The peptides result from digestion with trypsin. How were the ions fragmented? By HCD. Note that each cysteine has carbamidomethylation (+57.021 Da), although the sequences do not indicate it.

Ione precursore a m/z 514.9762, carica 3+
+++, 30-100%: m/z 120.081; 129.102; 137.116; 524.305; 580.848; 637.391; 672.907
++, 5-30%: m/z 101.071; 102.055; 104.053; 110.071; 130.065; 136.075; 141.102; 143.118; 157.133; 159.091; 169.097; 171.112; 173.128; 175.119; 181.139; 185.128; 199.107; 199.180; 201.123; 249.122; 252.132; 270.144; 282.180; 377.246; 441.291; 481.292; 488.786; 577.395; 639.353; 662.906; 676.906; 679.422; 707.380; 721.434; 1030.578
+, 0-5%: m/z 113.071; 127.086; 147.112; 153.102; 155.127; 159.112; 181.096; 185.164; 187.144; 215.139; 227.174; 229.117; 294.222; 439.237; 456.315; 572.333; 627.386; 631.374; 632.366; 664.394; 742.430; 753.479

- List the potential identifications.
  - TPALIALRYQLQR	0.99

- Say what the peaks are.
  101.07 is imm(Q) | 136.08 is imm(Y) | 141.10 is int PA-CO | 157.13 is int AL-CO | 169.10 is int PA | 171.11 is a2 | 175.12 is y1 | 181.10 is b2-H2O | 185.13 is int AL | 199.11 is b2 | 199.18 is int LI-CO | 227.17 is int LI | 252.13 is b3-H2O | 270.14 is b3 | 282.18 is int PAL | 481.29 is y12 3+ | 488.79 is y7 2+ | 524.31 is y8 2+ | 572.33 is y9-NH3 2+ | 580.85 is y9 2+ | 637.39 is y10 2+ | 664.39 is y11-NH3 2+ | 672.91 is y11 2+ | 707.38 is y5 | 721.43 is y12 2+ | 1030.58 is y8-NH3